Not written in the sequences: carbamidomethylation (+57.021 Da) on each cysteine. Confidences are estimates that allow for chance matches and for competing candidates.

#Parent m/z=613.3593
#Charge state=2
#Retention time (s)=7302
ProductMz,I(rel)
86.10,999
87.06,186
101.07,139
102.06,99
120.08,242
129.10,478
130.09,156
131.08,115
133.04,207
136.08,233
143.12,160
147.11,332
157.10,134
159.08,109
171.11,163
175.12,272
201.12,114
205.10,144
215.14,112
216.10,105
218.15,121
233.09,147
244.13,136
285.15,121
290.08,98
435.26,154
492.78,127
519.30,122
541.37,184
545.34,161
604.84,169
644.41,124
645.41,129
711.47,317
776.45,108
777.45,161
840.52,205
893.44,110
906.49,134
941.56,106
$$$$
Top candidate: LGNTEVAPIIAK (prob. 99%)
PTMs: none; Chemical formula: C55H96N14O17; Calculated monoisotopic mass: 1224.7078 Da; Backbone bonds with an ion: 7 of 11; Order taken from the database: L1-G2, V6-A7, P8-I10
Identified fragments: 86.10 (imm(L/I)) | 87.06 (imm(N)) | 102.06 (imm(E)) | 129.10 (y1-H2O) | 130.09 (y1-NH3) | 143.12 (a2) | 147.11 (y1) | 171.11 (b2) | 201.12 (y2-NH3) | 216.10 (int. NT) | 218.15 (y2) | 285.15 (b3) | 519.30 (y10-H2O++) | 541.37 (y5) | 604.84 (precursor-NH3++) | 711.47 (y7) | 840.52 (y8) | 941.56 (y9)

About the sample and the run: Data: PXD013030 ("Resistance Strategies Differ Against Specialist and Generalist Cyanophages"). The sample: organism: Synechococcus; treatment: cyanophage infection. Peptides were produced with trypsin as the protease. Instrument: Q Exactive, HCD.